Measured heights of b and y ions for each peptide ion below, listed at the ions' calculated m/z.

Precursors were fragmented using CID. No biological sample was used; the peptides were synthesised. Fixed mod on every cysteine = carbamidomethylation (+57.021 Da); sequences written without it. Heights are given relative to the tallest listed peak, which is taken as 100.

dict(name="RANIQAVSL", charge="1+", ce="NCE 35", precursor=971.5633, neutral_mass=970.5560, mz_array=[342.188, 455.272, 517.298, 583.331, 630.382, 654.368, 753.437, 815.462, 840.469], intensity_array=[12, 24, 2, 34, 5, 31, 64, 4, 100], assignment=["b3", "b4", "y5", "b5", "y6", "b6", "b7", "y8", "b8"])

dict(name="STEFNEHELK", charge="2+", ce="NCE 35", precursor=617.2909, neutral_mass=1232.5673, mz_array=[189.087, 260.197, 318.130, 328.174, 385.196, 389.239, 458.730, 465.198, 487.696, 523.251, 526.298, 544.238, 573.775, 579.241, 655.341, 708.284, 769.384, 845.342, 916.452, 974.385, 1045.495, 1087.469], intensity_array=[6, 39, 12, 1, 2, 16, 25, 10, 7, 83, 41, 75, 44, 9, 27, 7, 79, 21, 100, 80, 46, 67], assignment=["b2", "y2", "b3", "y5^2", "y6^2", "y3", "y7^2", "b4", "b8^2", "y8^2", "y4", "b9^2", "y9^2", "b5", "y5", "b6", "y6", "b7", "y7", "b8", "y8", "b9"])

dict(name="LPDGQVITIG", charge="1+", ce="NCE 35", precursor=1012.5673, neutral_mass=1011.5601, mz_array=[511.251, 610.320, 687.404, 723.404, 802.430, 824.451, 899.483, 937.535], intensity_array=[10, 34, 3, 48, 4, 36, 4, 100], assignment=["b5", "b6", "y7", "b7", "y8", "b8", "y9", "b9"])

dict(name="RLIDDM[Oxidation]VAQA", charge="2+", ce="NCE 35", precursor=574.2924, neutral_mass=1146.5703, mz_array=[218.114, 289.151, 383.277, 388.219, 430.221, 465.739, 498.303, 529.769, 613.330, 760.366, 765.308, 859.434, 930.471], intensity_array=[10, 5, 5, 2, 12, 59, 3, 100, 2, 7, 2, 32, 35], assignment=["y2", "y3", "b3", "y4", "b7^2", "b8^2", "b4", "b9^2", "b5", "b6", "y7", "b7", "b8"])

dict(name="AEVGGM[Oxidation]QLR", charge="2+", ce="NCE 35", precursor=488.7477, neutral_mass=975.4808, mz_array=[175.119, 201.087, 288.203, 300.155, 339.174, 357.177, 388.708, 416.262, 453.229, 563.297, 620.318, 677.340, 776.408, 802.376], intensity_array=[3, 20, 2, 9, 1, 33, 100, 3, 2, 2, 8, 40, 22, 4], assignment=["y1", "b2", "y2", "b3", "y6^2", "b4", "y7^2", "y3", "y8^2", "y4", "y5", "y6", "y7", "b8"])